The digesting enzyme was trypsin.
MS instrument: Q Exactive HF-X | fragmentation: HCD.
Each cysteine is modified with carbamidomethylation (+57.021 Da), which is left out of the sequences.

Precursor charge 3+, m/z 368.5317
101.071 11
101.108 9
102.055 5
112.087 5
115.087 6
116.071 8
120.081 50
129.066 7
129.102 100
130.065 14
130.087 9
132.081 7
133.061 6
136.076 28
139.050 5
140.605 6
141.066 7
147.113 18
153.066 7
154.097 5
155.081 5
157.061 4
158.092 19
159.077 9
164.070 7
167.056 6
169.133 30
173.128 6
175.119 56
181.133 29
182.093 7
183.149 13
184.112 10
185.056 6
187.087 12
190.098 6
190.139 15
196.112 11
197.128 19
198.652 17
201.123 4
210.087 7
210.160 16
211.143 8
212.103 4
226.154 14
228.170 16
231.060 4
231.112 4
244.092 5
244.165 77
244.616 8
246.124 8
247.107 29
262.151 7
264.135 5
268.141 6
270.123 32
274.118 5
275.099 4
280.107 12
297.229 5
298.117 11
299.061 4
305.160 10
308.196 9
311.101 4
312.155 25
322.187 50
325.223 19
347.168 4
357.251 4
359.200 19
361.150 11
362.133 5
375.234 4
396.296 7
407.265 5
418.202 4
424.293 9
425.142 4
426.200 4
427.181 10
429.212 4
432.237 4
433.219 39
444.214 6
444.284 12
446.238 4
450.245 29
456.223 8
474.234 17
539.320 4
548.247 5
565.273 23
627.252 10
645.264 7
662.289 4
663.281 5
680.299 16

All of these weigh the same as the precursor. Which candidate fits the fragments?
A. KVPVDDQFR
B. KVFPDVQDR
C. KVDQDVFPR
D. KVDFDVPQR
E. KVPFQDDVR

A fits best. Matches (b and y ions) = 9 for A, 4 for B, 2 for C, 2 for D and 3 for E.

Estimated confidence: very strong
Assigned peaks: Q immonium = 101.071, a1+ = 101.108, R-NH3 immonium = 112.087, F immonium = 120.081, y1-NH3+ = 158.092, y1+ = 175.119, b2-H2O+ = 210.160, b2-NH3+ = 211.143, b2+ = 228.170, a3+ = 297.229, y2-NH3+ = 305.160, b3-NH3+ = 308.196, int PVD = 312.155, y2+ = 322.187, b3+ = 325.223, a4+ = 396.296, b4-NH3+ = 407.265, b4+ = 424.293, int PVDD = 427.181, y3-H2O+ = 432.237, y3-NH3+ = 433.219, y3+ = 450.245, b5+ = 539.320, y4-NH3+ = 548.247, y4+ = 565.273, y5-H2O+ = 662.289, y5+ = 680.299